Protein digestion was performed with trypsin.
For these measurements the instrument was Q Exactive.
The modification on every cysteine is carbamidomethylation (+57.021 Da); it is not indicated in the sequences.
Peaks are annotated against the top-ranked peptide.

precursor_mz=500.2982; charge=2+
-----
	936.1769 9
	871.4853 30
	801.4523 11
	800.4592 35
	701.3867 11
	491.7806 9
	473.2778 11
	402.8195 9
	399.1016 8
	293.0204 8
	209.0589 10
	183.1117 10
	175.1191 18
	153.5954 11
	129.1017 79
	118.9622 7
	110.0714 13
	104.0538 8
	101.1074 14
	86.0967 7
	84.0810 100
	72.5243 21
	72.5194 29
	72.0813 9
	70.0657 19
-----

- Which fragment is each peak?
  175.1191 y(1), 473.2778 y(4), 701.3867 y(6), 800.4592 y(7), 871.4853 y(8), 183.1117 b(2)-NH3, 101.1074 a(1), 491.7806 parent-NH3^2, 72.0813 imm(V), 84.0810 imm(K-NH3), 86.0967 imm(L/I)

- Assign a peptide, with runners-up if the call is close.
  KAVVEQGLR
Confidence: 0.99
Other possibilities: none

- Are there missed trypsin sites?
  The enzyme failed to cut after K1, giving a count of 1.

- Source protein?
  Antitoxin VapB11 (NITMOv2_3725, A0A0K2GHL0), residues 25 to 33.

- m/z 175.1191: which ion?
  The peak at m/z 175.1191 is the ion y(1), which here means the last residue (R), charge 1+.

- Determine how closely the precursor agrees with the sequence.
  Calculation gives m/z 500.3009, hence an error of -5.4 ppm.